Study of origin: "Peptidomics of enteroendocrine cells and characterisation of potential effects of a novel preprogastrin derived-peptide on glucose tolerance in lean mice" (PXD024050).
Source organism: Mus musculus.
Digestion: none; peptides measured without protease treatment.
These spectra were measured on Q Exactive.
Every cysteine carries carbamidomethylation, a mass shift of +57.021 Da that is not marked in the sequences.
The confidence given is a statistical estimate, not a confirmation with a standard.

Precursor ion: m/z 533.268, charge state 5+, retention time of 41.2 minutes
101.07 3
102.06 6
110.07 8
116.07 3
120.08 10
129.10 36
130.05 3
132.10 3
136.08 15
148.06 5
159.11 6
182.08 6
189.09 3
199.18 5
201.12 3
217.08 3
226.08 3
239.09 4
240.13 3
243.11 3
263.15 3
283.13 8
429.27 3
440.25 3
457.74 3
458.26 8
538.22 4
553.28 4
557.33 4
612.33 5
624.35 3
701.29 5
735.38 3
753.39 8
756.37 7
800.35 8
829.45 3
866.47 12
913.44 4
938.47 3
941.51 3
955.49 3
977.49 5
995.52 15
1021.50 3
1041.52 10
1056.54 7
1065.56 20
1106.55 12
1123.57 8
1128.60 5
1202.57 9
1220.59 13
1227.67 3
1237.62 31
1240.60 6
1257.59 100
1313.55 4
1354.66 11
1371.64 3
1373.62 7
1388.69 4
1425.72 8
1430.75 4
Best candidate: SEKIVYGHLDDPANQEIERGKTY (confidence 0.99)
Calculated monoisotopic mass: 2661.3035 Da; Backbone bonds with an ion: 13 of 22; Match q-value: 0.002; From protein: Aconitate hydratase, mitochondrial (Aco2, Q99KI0); Measured neutral mass: 2661.304 Da
Fragment assignments: y1 = 182.08, y2 = 283.13, y5 = 624.35, y6 = 753.39, y7 = 866.47, y8 = 995.52, y9 = 1123.57, y10 = 1237.62, b2 = 217.08, b4 = 458.26, b5 = 557.33, b8^2 = 457.74, b12 = 1354.66, y6-H2O = 735.38, y9-NH3 = 1106.55, y9-H2O^2 = 553.28, y10-NH3 = 1220.59, y12-NH3 = 1388.69, b4-H2O = 440.25, a2 = 189.09, NQ internal = 243.11, imm(E) = 102.06, imm(H) = 110.07, imm(Y) = 136.08